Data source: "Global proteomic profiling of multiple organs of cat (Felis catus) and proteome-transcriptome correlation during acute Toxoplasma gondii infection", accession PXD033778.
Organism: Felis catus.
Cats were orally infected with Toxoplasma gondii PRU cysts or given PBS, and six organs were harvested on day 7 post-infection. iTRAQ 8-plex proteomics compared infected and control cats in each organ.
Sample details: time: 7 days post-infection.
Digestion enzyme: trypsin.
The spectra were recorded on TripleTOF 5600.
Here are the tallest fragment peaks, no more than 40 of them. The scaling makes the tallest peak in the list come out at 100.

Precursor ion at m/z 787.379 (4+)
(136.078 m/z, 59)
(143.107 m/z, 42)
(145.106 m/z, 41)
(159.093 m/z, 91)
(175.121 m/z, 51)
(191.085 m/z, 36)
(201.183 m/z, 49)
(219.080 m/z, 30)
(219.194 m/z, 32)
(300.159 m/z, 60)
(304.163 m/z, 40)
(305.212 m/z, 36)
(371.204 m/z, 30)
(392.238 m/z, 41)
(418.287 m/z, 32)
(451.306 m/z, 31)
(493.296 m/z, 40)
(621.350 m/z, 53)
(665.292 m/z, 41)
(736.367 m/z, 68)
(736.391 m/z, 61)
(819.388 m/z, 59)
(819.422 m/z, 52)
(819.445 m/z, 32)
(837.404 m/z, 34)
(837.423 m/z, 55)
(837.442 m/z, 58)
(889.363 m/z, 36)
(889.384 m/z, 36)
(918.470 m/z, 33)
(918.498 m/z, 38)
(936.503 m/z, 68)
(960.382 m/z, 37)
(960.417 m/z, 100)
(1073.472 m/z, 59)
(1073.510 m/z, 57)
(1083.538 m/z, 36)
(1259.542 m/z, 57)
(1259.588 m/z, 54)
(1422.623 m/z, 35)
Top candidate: [iTRAQ8plex]-STQDTVM[Oxidation]ALDALSAYWIASHTMEER
Probability: 0.99
Elemental formula: C128[13C]7H212N35[15N]O46S2
Calculated mass: 3145.5003 Da
Cleavages seen: 15 of 24
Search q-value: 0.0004
Protein: C4a anaphylatoxin (A0ABI7YU38)
Location: 1405-1429
Taxon: Felis catus
Observed mass: 3145.487 Da
Ions assigned: immonium Y 136.08 | immonium W 159.09 | y1 175.12 | int(M[Oxidation]A-CO) 191.09 | int(M[Oxidation]A) 219.08 | y2 304.16 | intact tag 305.21 | b1 392.24 | b2 493.30 | b3 621.35 | y5 665.29 | b4 736.37 | b5-H2O 819.42 | b5 837.42 | y7 889.38 | b6-H2O 918.47 | b6 936.50 | y8 960.42 | y9 1073.51 | b7 1083.54 | y10 1259.59 | y11 1422.62